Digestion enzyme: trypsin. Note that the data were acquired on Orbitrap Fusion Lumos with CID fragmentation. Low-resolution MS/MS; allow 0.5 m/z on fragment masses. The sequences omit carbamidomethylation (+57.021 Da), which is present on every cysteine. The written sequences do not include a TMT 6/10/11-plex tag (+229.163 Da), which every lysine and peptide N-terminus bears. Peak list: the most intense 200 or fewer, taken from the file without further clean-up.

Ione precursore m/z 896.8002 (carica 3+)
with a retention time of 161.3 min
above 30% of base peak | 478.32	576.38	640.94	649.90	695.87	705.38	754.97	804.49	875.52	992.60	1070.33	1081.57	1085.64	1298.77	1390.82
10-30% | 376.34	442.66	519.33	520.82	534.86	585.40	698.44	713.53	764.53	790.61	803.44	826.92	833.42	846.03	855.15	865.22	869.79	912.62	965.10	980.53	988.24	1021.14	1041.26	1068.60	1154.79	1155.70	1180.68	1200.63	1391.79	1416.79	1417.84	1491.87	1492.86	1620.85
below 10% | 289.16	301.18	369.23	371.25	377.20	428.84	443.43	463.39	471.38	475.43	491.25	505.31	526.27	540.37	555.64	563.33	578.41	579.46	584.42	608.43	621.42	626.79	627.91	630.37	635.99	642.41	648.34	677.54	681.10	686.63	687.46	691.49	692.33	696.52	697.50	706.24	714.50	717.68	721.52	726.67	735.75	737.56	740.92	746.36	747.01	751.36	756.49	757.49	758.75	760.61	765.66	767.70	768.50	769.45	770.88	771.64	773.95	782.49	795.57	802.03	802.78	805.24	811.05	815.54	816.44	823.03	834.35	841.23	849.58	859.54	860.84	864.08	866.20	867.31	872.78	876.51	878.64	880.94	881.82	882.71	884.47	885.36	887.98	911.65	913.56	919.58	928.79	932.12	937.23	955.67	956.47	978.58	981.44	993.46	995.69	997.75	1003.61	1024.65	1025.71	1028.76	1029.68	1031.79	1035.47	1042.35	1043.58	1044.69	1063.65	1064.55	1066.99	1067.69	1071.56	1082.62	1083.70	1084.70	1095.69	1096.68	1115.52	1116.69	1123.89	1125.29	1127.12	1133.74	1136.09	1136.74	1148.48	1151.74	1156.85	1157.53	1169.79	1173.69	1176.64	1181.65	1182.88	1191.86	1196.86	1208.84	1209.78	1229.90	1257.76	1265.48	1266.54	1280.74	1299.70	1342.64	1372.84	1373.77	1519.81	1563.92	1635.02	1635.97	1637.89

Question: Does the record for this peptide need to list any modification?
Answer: No, none to report.

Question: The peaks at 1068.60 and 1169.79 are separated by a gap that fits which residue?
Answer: The two peaks differ by 101.19; this matches threonine (T), residue mass 101.05.

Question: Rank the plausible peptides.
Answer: QLHEFAITEPLVTFQGETENR
Assignment confidence: 99%

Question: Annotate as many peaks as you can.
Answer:
y(2) +NR: 289.16
y(4) +TE: 519.33
y(5) +E: 648.34
y(6) +G: 705.38
y(7) +Q: 833.42
y(8) +F: 980.53
y(9) +T: 1081.57
y(10) +V: 1180.68
y(12) +PL: 1390.82
y(12)(2+): 695.87
y(13) +E: 1519.81
y(14) +T: 1620.85
y(18)(2+): 1041.26
b(2) +QL: 471.38
b(3) +H: 608.43
b(4) +E: 737.56
b(4)(2+): 369.23
b(5) +F: 884.47
b(6) +A: 955.67
b(6)(2+): 478.32
b(7) +I: 1068.60
b(7)(2+): 534.86
b(8) +T: 1169.79
b(8)(2+): 585.40
b(9) +E: 1298.77
b(9)(2+): 649.90
b(10)(2+) +P: 698.44
b(11)(2+) +L: 754.97
b(12)(2+) +V: 804.49
b(13)(2+) +T: 855.15
b(15)(2+) +FQ: 992.60
b(16)(2+) +G: 1021.14
b(17)(2+) +E: 1085.64
b(18)(2+) +T: 1136.09
b(19)(2+) +E: 1200.63
y(5)-18: 630.37
y(9)-17: 1064.55
y(12)-17: 1373.77
b(8)-18: 1151.74
b(9)-18: 1280.74
b(11)-17: 1491.87
b(13)-18(2+): 846.03
b(14)-18(2+): 919.58
y(6) 13C: 706.24
y(7) 13C: 834.35
y(8) 13C: 981.44
y(9) 13C: 1082.62
y(10) 13C: 1181.65
b(9) 13C: 1299.70
y(12) 13C: 1391.79
b(11)-17 13C: 1492.86

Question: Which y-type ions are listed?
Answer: y2, y4, y5, y6, y7, y8, y9, y10, y12, y13, y14 and y18.

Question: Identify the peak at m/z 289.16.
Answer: m/z 289.16 is due to y(2), that is, the last 2 residues (NR), charge 1+.

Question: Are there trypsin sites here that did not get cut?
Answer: Zero.

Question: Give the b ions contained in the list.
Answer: b2, b3, b4, b5, b6, b7, b8, b9, b10, b11, b12, b13, b15, b16, b17, b18 and b19.